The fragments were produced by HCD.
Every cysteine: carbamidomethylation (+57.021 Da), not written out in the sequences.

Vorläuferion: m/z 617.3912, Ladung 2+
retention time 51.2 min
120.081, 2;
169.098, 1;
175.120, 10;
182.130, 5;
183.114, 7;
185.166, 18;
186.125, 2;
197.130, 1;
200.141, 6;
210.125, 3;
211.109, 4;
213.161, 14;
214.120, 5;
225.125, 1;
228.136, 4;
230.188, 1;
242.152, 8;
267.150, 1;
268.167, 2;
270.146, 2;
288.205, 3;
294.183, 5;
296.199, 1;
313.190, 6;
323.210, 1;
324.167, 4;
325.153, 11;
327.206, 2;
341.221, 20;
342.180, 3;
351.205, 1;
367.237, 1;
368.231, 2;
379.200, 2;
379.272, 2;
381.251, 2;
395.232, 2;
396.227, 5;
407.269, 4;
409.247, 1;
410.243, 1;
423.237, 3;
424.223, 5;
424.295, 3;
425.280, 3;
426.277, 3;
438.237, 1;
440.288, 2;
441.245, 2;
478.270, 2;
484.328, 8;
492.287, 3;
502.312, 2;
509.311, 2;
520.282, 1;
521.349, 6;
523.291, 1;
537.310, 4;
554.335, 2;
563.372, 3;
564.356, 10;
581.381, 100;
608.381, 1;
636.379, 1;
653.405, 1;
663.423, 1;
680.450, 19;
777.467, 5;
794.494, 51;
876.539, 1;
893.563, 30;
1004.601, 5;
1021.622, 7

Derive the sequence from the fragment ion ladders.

A precursor at m/z 617.3912 with charge 2+ means a neutral mass of 1232.768 Da.

From a start of water plus a proton (19.018), the y ions read from the C-terminal end:
y1 175.120: +156.102 = R
y2 288.205: +113.085 = L/I
y4 484.328: +196.123 = a gap that could be P + V
y5 581.381: +97.053 = P
y6 680.450: +99.069 = V
y7 794.494: +114.044 = N
y8 893.563: +99.069 = V
y9 1021.622: +128.059 = Q
Delta (MH+ - last y): 212.15 = a gap that could be L/I + V

We read the b series from the N-terminus, starting from a proton (1.007):
b2 213.161: +212.154 = a gap that could be L/I + V
b3 341.221: +128.060 = Q
b4 440.288: +99.067 = V
b5 554.335: +114.047 = N
b6 653.405: +99.070 = V

These singly charged ions give only part of the sequence: [gap 212.154]QVNVP[gap 196.123]LR. Mass does not tell L from I, so L stands for either.

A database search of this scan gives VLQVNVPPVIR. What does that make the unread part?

VL accounts for the 212.154 gap (calc. 212.152).
PV accounts for the 196.123 gap (calc. 196.121).
The whole peptide comes to 1232.760 Da, against 1232.768 measured.

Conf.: 99%
Identified fragments: 175.120 (y1) | 185.166 (a2) | 186.125 (VN-CO internal) | 197.130 (VP internal) | 200.141 (QV-CO internal) | 213.161 (b2) | 214.120 (VN internal) | 228.136 (QV internal) | 242.152 (LQ internal) | 288.205 (y2) | 294.183 (VPP internal) | 313.190 (VNV internal) | 323.210 (b3-H2O) | 341.221 (b3) | 342.180 (QVN internal) | 407.269 (PPVI internal) | 410.243 (VNVP internal) | 440.288 (b4) | 484.328 (y4) | 537.310 (b5-NH3) | 554.335 (b5) | 564.356 (y5-NH3) | 581.381 (y5) | 608.381 (precursor-H2O 2+) | 636.379 (b6-NH3) | 653.405 (b6) | 663.423 (y6-NH3) | 680.450 (y6) | 777.467 (y7-NH3) | 794.494 (y7) | 876.539 (y8-NH3) | 893.563 (y8) | 1004.601 (y9-NH3) | 1021.622 (y9)